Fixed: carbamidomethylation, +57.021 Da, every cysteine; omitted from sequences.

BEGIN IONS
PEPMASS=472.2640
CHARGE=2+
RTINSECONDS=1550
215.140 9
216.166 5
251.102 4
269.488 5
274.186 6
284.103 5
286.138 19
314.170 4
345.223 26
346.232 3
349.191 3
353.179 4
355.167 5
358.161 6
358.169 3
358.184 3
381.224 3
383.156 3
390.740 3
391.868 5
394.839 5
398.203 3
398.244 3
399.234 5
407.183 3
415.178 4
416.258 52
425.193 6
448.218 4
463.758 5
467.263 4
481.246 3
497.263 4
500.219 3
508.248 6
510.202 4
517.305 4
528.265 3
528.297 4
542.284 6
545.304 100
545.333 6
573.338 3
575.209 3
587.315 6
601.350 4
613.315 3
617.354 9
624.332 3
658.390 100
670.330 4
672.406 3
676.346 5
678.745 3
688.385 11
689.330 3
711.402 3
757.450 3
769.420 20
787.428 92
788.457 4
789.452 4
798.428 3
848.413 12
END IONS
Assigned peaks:
y2 274.186
y3 345.223
y4 416.258
y5 545.304
y6 658.390
y7 787.428
b3 286.138
b5 528.265
b7 670.330
b8 769.420
y4-NH3 399.234
parent-NH3 2+ 463.758
int(LEA) 314.170
Match: GVELEAAVR
P(correct): 99%
Elemental formula: C40H70N12O14
Share of listed intensity explained: 66%
Cleavages seen: 7 of 8
Species: Caulobacter vibrioides
Precursor neutral mass: 942.513 Da
Order not fixed by the main ion series: G1-V2

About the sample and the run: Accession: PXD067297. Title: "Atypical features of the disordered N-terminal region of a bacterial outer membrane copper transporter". organism=Caulobacter vibrioides NA1000. Sample details: strain: NA1000; medium: PYE. For digestion, trypsin was used. Analysis was carried out on timsTOF Pro.